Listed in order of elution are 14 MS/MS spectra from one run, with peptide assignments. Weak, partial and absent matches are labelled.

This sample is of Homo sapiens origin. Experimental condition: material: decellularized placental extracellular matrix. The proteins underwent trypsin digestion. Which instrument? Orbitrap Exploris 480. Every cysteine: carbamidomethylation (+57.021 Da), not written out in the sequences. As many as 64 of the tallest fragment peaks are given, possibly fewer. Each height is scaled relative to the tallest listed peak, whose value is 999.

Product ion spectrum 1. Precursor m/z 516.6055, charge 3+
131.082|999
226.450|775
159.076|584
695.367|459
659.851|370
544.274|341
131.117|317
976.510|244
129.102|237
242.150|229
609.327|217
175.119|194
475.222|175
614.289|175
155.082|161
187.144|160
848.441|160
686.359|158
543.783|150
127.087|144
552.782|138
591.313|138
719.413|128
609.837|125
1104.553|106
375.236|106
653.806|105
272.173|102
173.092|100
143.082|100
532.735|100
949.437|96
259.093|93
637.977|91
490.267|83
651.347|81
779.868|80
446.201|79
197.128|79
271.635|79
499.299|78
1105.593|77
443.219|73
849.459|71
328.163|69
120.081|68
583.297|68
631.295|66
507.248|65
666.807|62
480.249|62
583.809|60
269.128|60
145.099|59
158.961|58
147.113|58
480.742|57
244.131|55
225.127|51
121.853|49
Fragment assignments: 131.082 = a2+, 143.082 = internal-AA, 145.099 = internal-AT-CO, 155.082 = internal-AT-H2O, 159.076 = b2+, 173.092 = internal-AT, 175.119 = y1+, 242.150 = internal-LQ, 244.131 = internal-AAT, 375.236 = y3+, 480.249 = y8-NH3++, 490.267 = y4+, 543.783 = y9-H2O++, 544.274 = y9-NH3++, 552.782 = y9++, 591.313 = y5+, 609.327 = y10++, 651.347 = y11-NH3++, 659.851 = y11++, 686.359 = y12-H2O++, 695.367 = y12++, 719.413 = y6+, 848.441 = y7+, 976.510 = y8+, 1104.553 = y9+
Possible peptides:
- SAATLQQEKTDTVR - almost certain, 99%

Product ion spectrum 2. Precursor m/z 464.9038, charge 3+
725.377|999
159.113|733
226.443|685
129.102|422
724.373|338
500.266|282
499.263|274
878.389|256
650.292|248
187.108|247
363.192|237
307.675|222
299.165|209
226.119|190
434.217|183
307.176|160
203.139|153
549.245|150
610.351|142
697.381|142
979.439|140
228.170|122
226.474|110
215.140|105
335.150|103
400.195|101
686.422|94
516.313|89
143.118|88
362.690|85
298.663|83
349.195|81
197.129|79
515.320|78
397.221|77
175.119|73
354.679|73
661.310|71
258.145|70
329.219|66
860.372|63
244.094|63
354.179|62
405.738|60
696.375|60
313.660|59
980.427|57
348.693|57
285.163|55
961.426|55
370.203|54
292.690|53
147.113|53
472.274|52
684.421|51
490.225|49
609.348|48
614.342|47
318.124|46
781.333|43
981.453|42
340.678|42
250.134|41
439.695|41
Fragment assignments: 159.113 = a2+, 175.119 = y1+, 187.108 = b2+, 318.124 = y2-NH3+, 329.219 = internal-VKT, 335.150 = y2+, 434.217 = y3+, 439.695 = y7++, 490.225 = y8++, 515.320 = b5+, 549.245 = y4+, 650.292 = y5+, 781.333 = y6+, 860.372 = y7-H2O+, 878.389 = y7+, 961.426 = y8-H2O+, 979.439 = y8+
Possible peptides:
- SVVKTPMTDVCR - almost certain, 99%

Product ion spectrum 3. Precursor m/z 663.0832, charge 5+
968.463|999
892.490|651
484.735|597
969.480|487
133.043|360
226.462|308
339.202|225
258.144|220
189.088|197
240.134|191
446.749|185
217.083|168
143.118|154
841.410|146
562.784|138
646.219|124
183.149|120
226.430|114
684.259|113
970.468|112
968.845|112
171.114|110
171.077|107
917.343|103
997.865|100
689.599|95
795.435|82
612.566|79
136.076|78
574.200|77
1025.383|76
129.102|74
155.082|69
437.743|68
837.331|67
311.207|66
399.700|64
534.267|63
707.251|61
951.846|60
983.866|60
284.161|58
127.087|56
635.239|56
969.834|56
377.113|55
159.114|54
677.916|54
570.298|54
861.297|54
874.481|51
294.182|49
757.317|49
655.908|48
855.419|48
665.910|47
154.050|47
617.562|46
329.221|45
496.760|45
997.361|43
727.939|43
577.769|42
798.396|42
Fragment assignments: 129.102 = y1-H2O+, 133.043 = imm. C(cam), 136.076 = imm. Y, 189.088 = a2+, 217.083 = b2+, 377.113 = b3+, 437.743 = y8-H2O++, 446.749 = y8++, 646.219 = b16+++, 795.435 = y7+, 874.481 = y8-H2O+, 892.490 = y8+, 968.845 = b16++, 1025.383 = b17++
Possible peptides:
- SECCCDGGRGWGHQCELCPLPGTAQYKK - about even, 60%
- another sequence or form - about even, 40%

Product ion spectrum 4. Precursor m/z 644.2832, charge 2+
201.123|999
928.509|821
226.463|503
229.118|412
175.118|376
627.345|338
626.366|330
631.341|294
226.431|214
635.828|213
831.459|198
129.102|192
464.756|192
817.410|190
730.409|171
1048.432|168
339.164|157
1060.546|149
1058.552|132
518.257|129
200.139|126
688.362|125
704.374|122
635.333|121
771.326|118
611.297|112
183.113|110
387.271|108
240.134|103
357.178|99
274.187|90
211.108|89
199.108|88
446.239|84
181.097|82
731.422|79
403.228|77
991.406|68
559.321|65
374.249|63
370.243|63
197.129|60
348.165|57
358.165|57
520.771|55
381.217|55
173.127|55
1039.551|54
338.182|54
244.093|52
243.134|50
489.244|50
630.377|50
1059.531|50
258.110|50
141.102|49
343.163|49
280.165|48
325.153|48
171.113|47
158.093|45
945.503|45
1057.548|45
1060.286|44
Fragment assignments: 158.093 = y1-NH3+, 175.118 = y1+, 240.134 = b2+, 338.182 = y2+, 611.297 = y4+, 771.326 = y5+, 991.406 = y7+, 1048.432 = y8+
Possible peptides:
- (-17.03)-QKGGYCSWYR - highly likely, 90%

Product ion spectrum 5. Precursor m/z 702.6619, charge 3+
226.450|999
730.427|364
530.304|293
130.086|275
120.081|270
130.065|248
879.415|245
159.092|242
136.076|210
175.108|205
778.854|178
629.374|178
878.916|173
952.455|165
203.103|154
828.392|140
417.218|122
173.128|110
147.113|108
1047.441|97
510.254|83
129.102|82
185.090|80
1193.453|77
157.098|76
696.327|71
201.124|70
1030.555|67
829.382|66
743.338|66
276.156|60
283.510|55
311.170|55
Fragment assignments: 120.081 = imm. F, 129.102 = y1-H2O+, 130.086 = y1-NH3+, 136.076 = imm. Y, 147.113 = y1+, 175.108 = a2+, 185.090 = b2-H2O+, 203.103 = b2+, 276.156 = y2+, 510.254 = y4+, 696.327 = y6+, 743.338 = y12++, 778.854 = y13++, 828.392 = y14++, 878.916 = y15++, 879.415 = y15++ isotope, 952.455 = y16++
Possible peptides:
- TTFTVAQNERFDADYAEK - almost certain, 99%

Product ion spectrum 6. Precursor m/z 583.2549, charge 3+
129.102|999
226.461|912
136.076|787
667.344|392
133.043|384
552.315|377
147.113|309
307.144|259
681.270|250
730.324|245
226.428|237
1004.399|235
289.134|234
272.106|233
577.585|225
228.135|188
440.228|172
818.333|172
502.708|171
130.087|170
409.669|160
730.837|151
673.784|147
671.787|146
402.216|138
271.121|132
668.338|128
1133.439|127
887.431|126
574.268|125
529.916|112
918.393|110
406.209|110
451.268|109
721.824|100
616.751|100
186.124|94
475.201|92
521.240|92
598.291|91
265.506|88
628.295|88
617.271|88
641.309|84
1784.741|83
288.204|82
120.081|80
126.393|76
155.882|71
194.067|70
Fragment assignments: 129.102 = y1-H2O+, 130.087 = y1-NH3+, 133.043 = a1+, 147.113 = y1+, 228.135 = internal-LN, 271.121 = b2-H2O+, 272.106 = b2-NH3+, 289.134 = b2+, 307.144 = y2+, 402.216 = b3+, 406.209 = y3+, 409.669 = y6++, 502.708 = y8++, 521.240 = y4+, 529.916 = y13+++, 577.585 = p-NH3+++, 616.751 = y10++, 671.787 = b11++, 673.784 = y11++, 681.270 = y5+, 730.324 = y12++, 818.333 = y6+, 1004.399 = y8+, 1133.439 = y9+
Possible peptides:
- CKLNVEGEHCDVCK - almost certain, 99%

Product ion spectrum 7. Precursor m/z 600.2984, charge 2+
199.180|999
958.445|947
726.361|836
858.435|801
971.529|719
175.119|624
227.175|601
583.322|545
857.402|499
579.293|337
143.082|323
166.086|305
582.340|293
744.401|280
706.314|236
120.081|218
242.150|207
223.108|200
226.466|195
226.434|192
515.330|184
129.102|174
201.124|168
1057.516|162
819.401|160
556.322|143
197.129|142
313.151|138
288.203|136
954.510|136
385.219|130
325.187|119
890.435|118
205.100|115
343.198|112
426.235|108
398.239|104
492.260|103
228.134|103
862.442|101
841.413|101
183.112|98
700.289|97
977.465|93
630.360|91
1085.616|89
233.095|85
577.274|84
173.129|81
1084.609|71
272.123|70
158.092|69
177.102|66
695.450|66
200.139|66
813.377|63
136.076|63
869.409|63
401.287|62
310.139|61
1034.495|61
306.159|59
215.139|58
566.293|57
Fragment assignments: 120.081 = imm. F, 143.082 = b2+, 158.092 = y1-NH3+, 175.119 = y1+, 242.150 = b3+, 306.159 = y2+, 325.187 = b4-H2O+, 343.198 = b4+, 492.260 = y4+, 579.293 = y5+, 726.361 = y6+, 857.402 = y7+, 958.445 = y8+, 1057.516 = y9+
Possible peptides:
- AAVTMFSSVMR - almost certain, 99%

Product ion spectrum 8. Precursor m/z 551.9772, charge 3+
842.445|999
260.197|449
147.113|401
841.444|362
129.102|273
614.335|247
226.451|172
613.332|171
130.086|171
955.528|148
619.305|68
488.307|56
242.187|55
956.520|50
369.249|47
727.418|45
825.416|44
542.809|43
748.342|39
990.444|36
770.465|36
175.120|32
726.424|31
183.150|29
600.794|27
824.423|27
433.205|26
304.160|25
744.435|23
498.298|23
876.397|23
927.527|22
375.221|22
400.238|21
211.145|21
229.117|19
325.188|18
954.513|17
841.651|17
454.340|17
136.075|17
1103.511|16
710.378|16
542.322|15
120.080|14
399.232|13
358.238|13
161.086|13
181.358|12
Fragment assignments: 175.120 = y1+, 242.187 = b2+, 304.160 = y2+, 433.205 = y3+, 454.340 = b4+, 600.794 = y10++, 619.305 = y5+, 748.342 = y6+, 876.397 = y7+, 990.444 = y8+, 1103.511 = y9+
Possible peptides:
- LKLVPLNQESVEER - highly likely, 90%
Likely co-fragmented peptide: RLEVDIDIK [z=2] - 147.113 = y1+, 260.197 = y2+, 375.221 = y3+, 399.232 = b3+, 488.307 = y4+, 498.298 = b4+, 613.332 = b5+, 841.444 = b7+

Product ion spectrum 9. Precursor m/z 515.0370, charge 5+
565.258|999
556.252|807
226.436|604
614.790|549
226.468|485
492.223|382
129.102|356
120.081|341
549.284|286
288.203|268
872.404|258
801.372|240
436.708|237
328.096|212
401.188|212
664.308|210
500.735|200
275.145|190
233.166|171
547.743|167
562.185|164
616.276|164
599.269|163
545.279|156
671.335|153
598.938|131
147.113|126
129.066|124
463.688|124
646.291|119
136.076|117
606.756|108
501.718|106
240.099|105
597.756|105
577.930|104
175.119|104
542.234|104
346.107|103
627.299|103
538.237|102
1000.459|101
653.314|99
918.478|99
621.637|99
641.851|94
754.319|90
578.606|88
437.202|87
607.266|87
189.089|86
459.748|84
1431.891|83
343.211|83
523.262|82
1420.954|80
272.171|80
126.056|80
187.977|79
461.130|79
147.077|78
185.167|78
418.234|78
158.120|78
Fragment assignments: 129.102 = y1-H2O+, 147.113 = y1+, 189.089 = a2+, 275.145 = y4++, 346.107 = b3-H2O+, 401.188 = y6++, 436.708 = y7++, 461.130 = b4-H2O+, 463.688 = b8-H2O++, 492.223 = y8-NH3++, 500.735 = y8++, 549.284 = y4+, 556.252 = y9-H2O++, 562.185 = b5-H2O+, 565.258 = y9++, 606.756 = b11-H2O++, 614.790 = y10++, 646.291 = y5-H2O+, 664.308 = y5+, 671.335 = y11++, 801.372 = y6+, 872.404 = y7+, 1000.459 = y8+
Possible peptides:
- ESM(+15.99)DTINHASQLVEQAHDMRDK - highly likely, 90%

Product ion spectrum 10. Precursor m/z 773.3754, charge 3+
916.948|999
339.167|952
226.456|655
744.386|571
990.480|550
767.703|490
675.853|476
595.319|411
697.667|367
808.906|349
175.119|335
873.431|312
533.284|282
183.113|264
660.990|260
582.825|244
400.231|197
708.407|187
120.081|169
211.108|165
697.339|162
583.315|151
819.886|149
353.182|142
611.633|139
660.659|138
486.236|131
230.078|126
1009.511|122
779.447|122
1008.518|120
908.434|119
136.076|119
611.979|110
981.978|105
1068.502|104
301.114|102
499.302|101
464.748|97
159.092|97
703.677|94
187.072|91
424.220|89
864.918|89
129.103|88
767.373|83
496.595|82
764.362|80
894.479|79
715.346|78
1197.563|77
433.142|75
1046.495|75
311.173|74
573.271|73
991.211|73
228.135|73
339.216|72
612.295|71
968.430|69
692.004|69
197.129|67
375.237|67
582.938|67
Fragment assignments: 120.081 = imm. F, 159.092 = imm. W, 175.119 = y1+, 183.113 = a2+, 197.129 = internal-PV, 211.108 = b2+, 228.135 = internal-VQ, 311.173 = a3+, 339.167 = b3+, 400.231 = y7++, 464.748 = y8++, 486.236 = b4+, 499.302 = y4+, 533.284 = y9++, 573.271 = b5+, 582.825 = y10++, 660.659 = y16+++, 660.990 = y16+++ isotope, 675.853 = y11++, 744.386 = y12++, 767.373 = p-H2O+++, 767.703 = p-NH3+++, 808.906 = y13++, 864.918 = y14-NH3++, 873.431 = y14++, 908.434 = y15-NH3++, 916.948 = y15++, 981.978 = y16-NH3++, 990.480 = y16++
Possible peptides:
- (-17.03)-QVQFSEEHWVHESGRPVQR - almost certain, 99%

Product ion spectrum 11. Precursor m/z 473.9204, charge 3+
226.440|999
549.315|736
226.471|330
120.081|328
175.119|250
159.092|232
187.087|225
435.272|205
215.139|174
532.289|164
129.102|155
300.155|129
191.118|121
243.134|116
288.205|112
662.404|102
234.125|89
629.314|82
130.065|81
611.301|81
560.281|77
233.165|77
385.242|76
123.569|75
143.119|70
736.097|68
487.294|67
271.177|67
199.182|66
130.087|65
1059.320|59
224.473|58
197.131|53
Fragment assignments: 120.081 = imm. F, 175.119 = y1+, 215.139 = a2+, 243.134 = b2+, 271.177 = y2-NH3+, 288.205 = y2+, 300.155 = b3+, 435.272 = y3+, 532.289 = y4-NH3+, 549.315 = y4+, 611.301 = b6-H2O+, 629.314 = b6+, 662.404 = y5+
Possible peptides:
- LEGLTDEINFLR - almost certain, 99%

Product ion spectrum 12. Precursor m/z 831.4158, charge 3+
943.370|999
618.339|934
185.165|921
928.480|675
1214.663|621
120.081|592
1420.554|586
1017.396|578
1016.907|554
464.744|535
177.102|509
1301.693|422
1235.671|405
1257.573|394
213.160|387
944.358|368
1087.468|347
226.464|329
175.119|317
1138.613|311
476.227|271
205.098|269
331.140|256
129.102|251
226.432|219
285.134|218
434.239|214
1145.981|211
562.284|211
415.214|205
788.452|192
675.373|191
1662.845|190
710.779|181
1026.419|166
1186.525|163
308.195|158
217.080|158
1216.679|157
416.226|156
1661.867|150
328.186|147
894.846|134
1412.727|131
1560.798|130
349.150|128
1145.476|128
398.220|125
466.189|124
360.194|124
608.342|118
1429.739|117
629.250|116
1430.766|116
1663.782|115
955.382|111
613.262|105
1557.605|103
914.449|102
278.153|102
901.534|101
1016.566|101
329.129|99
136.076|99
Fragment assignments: 120.081 = imm. F, 175.119 = y1+, 285.134 = b2+, 308.195 = internal-PPL, 398.220 = b3+, 464.744 = y7++, 618.339 = y10++, 928.480 = y7+, 1087.468 = b9+, 1138.613 = y9+, 1186.525 = b10+, 1235.671 = y10+, 1257.573 = b11+
Possible peptides:
- FHLQETSEDVAPPLPPFHFQR - highly likely, 90%
Likely co-fragmented peptide: GFSGIFPACHPCHACFGDWDR [z=3] - 205.098 = b2+, 349.150 = b4+, 476.227 = y3+, 1420.554 = y11+, 1557.605 = y12+

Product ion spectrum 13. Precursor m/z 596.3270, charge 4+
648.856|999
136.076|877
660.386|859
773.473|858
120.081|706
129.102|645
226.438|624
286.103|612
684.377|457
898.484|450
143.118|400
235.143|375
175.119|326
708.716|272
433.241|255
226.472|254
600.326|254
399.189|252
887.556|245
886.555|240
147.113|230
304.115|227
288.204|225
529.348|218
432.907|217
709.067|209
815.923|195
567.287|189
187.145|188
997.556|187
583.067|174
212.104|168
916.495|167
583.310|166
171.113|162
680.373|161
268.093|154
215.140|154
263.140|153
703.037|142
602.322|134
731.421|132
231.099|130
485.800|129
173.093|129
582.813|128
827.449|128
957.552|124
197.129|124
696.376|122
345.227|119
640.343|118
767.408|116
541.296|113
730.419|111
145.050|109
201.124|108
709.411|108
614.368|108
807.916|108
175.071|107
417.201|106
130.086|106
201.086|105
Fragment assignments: 120.081 = imm. F, 175.119 = y1+, 231.099 = a2+, 288.204 = y2+, 345.227 = y3+, 432.907 = y11+++, 433.241 = y11+++ isotope, 567.287 = b5-H2O+, 600.326 = y10++, 602.322 = y5+, 640.343 = b12-H2O++, 648.856 = y11++, 680.373 = b6-H2O+, 684.377 = y12++, 730.419 = y6+, 827.449 = b7-H2O+, 898.484 = b8-H2O+, 916.495 = b8+, 957.552 = y8+, 997.556 = b9-H2O+
Possible peptides:
- EEGIRLFAVAPNQNLKEQGLR - almost certain, 99%

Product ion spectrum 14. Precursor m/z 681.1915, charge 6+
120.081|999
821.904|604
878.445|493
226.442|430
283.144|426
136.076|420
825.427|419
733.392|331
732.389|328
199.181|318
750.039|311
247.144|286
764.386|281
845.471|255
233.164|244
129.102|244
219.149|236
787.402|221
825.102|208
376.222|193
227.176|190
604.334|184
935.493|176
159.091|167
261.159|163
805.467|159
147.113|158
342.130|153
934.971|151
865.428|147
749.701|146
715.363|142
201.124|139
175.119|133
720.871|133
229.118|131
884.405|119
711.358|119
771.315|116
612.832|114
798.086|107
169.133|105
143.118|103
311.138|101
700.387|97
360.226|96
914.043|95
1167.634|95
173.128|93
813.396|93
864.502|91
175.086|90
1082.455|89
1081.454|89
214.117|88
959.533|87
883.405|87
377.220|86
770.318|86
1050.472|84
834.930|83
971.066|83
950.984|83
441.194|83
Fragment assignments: 120.081 = imm. F, 136.076 = imm. Y, 175.119 = y1+, 199.181 = a2+, 227.176 = b2+, 360.226 = internal-IVF, 612.832 = y11++, 700.387 = y6+, 720.871 = y13++, 733.392 = b14-NH3++, 764.386 = y14++, 805.467 = b7+, 813.396 = y15-NH3++, 821.904 = y15++, 834.930 = b16++, 878.445 = y16++, 934.971 = y17++, 1167.634 = b11+
Possible peptides:
- LLASTRYPPPAVESDAADIVFLIDSSEGVRPDGFAHIR - highly likely, 90%
Likely co-fragmented peptide: FYPEDVAEELIQDITQK [z=3] - 147.113 = y1+, 311.138 = b2+, 376.222 = y3+, 604.334 = y5+, 732.389 = y6+, 845.471 = y7+